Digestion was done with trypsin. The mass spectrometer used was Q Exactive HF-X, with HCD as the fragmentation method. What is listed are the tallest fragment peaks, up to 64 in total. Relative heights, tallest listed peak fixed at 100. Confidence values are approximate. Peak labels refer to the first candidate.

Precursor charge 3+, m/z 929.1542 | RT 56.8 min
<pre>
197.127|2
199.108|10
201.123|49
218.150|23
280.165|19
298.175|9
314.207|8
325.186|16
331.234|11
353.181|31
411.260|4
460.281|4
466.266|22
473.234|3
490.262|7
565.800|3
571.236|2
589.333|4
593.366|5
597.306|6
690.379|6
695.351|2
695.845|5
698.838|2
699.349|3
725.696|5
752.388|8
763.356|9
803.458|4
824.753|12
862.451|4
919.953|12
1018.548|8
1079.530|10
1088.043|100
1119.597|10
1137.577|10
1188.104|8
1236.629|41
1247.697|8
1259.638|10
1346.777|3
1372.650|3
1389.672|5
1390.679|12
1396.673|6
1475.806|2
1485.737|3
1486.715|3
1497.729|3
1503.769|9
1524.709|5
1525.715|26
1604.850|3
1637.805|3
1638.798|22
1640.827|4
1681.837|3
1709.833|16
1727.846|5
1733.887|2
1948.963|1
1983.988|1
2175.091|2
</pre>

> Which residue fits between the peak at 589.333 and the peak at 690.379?
A gap of 101.046 fits threonine (T), residue mass 101.048.

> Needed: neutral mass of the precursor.
2784.441 Da, the result of (m/z minus 1.00728) times 3.

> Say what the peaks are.
490.262 y4
589.333 y5 +V
690.379 y6 +T
803.458 y7 +L
466.266 y8++ +Q
1018.548 y9 +S
1119.597 y10 +T
1247.697 y11 +K
1346.777 y12 +V
1475.806 y13 +E
1604.850 y14 +E
1733.887 y15 +E
1948.963 y17 +SQ
2175.091 y19 +PE
1088.043 y19++
1137.577 y20++ +V
1188.104 y21++ +T
1236.629 y22++ +P
824.753 y22+++
862.451 y23+++ +L
201.123 b2 +TV
314.207 b3 +L
411.260 b4 +P
473.234 y4-NH3
1079.530 y19-NH3++
593.366 b6-H2O
197.127 int(VP)
199.108 int(PT)
280.165 int(PTV-H2O)
298.175 int(PTV)
571.236 int(PESQE)

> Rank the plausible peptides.
TVLPTVPESQEEEVKTSQLTVQQSK [0.99]